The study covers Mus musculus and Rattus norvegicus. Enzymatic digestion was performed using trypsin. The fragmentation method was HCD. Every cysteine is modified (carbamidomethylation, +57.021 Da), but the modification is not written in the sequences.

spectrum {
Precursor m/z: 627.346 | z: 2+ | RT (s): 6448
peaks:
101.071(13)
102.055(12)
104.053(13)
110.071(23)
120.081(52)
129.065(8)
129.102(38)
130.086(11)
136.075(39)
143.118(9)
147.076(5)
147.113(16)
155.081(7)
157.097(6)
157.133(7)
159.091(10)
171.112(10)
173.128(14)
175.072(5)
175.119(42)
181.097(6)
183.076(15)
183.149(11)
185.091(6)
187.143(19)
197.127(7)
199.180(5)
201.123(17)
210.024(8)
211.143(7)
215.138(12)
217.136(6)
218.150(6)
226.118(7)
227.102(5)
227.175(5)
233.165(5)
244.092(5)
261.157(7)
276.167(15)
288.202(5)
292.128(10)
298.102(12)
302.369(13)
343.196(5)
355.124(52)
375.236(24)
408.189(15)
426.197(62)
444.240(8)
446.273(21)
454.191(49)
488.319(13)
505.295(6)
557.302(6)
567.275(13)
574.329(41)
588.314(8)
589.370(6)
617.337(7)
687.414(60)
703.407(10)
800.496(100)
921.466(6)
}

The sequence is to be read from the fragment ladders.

The precursor ion at m/z 627.346 carries charge 2+, so its neutral mass is 1252.677 Da.

For the y series, read from the C-terminus and start from water plus a proton (19.018):
y1 175.119: +156.101 = R
y2 276.167: +101.048 = T
y3 375.236: +99.069 = V
y4 446.273: +71.037 = A
y5 574.329: +128.056 = Q
y6 687.414: +113.085 = L/I
y7 800.496: +113.082 = L/I
Subtract the last y ion from the whole peptide (MH+): 453.19 = residues not identified by this step

Starting from a proton (1.007), the b series reads from the N-terminus:
b? 183.076: +182.069 = residues not identified by this step
b? 298.102: +115.026 = D
b? 355.124: +57.022 = G
b? 454.191: +99.067 = V
b? 567.275: +113.084 = L/I

Putting the steps together: [182.069 Da]DGVLLQAVTR. This is not a full sequence. Leu and Ile weigh the same, so both are written L.

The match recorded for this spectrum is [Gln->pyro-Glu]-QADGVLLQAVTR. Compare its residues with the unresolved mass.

182.069 Da is [Gln->pyro-Glu]-QA, whose residues add up to 182.069.
The peptide's calculated mass is 1252.678 Da.

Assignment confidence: confident, 99%
Fragment ions:
* 101.071 = Q immonium
* 129.102 = int(GV-CO)
* 143.118 = int(AV-CO)
* 155.081 = a2
* 157.097 = int(GV)
* 171.112 = int(AV)
* 173.128 = int(VT-CO)
* 175.119 = y1
* 183.076 = b2
* 199.180 = int(LL-CO)
* 201.123 = int(VT)
* 227.175 = int(LL)
* 244.092 = int(ADG)
* 276.167 = y2
* 298.102 = b3
* 355.124 = b4
* 375.236 = y3
* 426.197 = a5
* 446.273 = y4
* 454.191 = b5
* 557.302 = y5-NH3
* 567.275 = b6
* 574.329 = y5
* 687.414 = y6
* 800.496 = y7